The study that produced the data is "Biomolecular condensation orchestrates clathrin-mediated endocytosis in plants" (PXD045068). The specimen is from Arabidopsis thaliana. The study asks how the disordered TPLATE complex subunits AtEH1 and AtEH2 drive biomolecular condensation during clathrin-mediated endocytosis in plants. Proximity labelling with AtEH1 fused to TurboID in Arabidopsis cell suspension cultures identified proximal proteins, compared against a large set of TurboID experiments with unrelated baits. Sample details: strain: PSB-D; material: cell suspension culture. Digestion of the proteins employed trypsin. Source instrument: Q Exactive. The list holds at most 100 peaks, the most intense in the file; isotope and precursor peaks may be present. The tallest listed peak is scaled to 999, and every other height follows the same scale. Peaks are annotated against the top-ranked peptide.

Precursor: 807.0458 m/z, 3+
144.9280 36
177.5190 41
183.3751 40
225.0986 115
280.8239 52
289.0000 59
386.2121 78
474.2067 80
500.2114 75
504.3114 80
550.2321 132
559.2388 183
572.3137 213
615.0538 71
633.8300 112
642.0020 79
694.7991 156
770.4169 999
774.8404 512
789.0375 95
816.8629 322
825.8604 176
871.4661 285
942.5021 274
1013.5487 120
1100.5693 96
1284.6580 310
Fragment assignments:
* 572.3137 = y6
* 770.4169 = y8 +PT
* 871.4661 = y9 +T
* 942.5021 = y10 +A
* 1013.5487 = y11 +A
* 1100.5693 = y12 +S
* 1284.6580 = y14 +PS
* 225.0986 = b2 +HS
* 474.2067 = b8^2+
* 774.8404 = b15^2+
* 633.8300 = y14-H2O^2+
* 559.2388 = b10-H2O^2+
* 694.7991 = b13-H2O^2+
Candidate peptides:
1. HSHHHHSSSTPSSAATPTPTAGAR	probable, 90%
PTMs: none | Precursor error: -0.7 ppm | Share of listed intensity explained: 72% | Bond coverage: 9 of 23 | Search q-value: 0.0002 | Precursor neutral mass: 2418.116 Da